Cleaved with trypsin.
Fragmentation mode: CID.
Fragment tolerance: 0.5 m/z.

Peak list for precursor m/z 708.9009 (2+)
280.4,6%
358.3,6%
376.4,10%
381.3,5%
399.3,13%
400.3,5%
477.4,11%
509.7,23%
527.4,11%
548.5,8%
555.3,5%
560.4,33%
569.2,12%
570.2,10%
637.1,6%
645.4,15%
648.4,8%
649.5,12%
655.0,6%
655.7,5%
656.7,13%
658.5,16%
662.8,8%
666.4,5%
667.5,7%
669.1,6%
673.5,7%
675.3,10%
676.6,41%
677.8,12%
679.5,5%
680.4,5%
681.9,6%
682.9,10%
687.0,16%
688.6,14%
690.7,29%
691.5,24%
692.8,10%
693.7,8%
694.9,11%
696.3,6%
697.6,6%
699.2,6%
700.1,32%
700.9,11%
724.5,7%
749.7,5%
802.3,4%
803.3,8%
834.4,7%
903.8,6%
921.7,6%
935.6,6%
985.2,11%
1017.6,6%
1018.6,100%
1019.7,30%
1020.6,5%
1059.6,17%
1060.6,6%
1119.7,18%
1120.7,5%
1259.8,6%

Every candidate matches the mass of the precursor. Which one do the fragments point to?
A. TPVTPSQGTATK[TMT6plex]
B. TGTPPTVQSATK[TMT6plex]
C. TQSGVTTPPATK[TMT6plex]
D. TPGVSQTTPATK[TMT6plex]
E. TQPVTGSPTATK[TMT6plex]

A, TPVTPSQGTATK[TMT6plex].

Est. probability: 0.99
Fragment matches:
y1-H2O: 358.3
y1: 376.4
b4-H2O: 381.3
b4: 399.3
y2: 477.4
y8++: 509.7
y3: 548.5
a6: 555.3
y9++: 560.4
y4: 649.5
y11++: 658.5
precursor-H2O++: 700.1
y7: 921.7
y8: 1018.6
y8 13C: 1019.7
y9: 1119.7
y9 13C: 1120.7